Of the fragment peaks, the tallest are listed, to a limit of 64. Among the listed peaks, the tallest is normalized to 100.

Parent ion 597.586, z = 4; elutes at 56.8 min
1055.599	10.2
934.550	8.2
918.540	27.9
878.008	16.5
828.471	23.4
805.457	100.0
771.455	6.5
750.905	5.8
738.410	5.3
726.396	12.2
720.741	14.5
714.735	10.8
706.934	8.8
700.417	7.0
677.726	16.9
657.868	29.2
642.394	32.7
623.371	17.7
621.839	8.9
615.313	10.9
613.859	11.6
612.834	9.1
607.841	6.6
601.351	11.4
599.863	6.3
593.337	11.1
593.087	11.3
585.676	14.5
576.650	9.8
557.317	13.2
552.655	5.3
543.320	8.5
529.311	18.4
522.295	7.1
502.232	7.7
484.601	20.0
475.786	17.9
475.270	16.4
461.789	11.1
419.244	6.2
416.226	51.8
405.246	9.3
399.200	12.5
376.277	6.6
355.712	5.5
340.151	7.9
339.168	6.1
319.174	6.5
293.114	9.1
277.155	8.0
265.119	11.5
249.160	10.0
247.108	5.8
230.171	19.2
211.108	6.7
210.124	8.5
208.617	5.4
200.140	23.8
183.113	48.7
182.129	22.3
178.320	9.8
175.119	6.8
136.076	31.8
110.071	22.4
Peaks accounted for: [(175.119, "y1"), (319.174, "y3"), (416.226, "y4"), (208.617, "y4^2"), (529.311, "y5"), (642.394, "y6"), (805.457, "y7"), (918.540, "y8"), (1055.599, "y9"), (706.934, "y10^2"), (771.455, "y11^2"), (828.471, "y12^2"), (552.655, "y12^3"), (878.008, "y13^2"), (585.676, "y13^3"), (934.550, "y14^2"), (623.371, "y14^3"), (677.726, "y15^3"), (720.741, "y16^3"), (738.410, "b17^3"), (399.200, "y4-NH3"), (210.124, "b2-H2O"), (211.108, "b2-NH3"), (339.168, "b3-H2O"), (340.151, "b3-NH3"), (502.232, "b4-H2O"), (615.313, "b5-H2O"), (657.868, "b9-H2O^2"), (726.396, "b10-H2O^2"), (200.140, "a2"), (593.087, "parent-H2O^4"), (593.337, "parent-NH3^4"), (249.160, "int(YL-CO)"), (265.119, "int(EY-CO)"), (277.155, "int(YL)"), (293.114, "int(EY)"), (601.351, "int(NEK(tmt))"), (700.417, "int(VNEK(tmt))"), (110.071, "imm(H)"), (136.076, "imm(Y)"), (230.171, "intact tag")]
Leading candidate: QVEYLVNEK(tmt)HIYLLPSGR - very high
Intensity explained: 71%; Cleavages seen: 15 of 17; Protein: Aspartate aminotransferase, cytoplasmic (GOT1, P17174); Protein positions: 370-387; Measured neutral mass: 2386.315 Da

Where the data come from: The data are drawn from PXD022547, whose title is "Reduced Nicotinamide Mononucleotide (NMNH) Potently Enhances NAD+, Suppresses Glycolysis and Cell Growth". Species sampled: Homo sapiens. Conditions of this sample: material: cultured cells. Digested with trypsin. MS2 spectra: HCD, acquired on Orbitrap Fusion Lumos.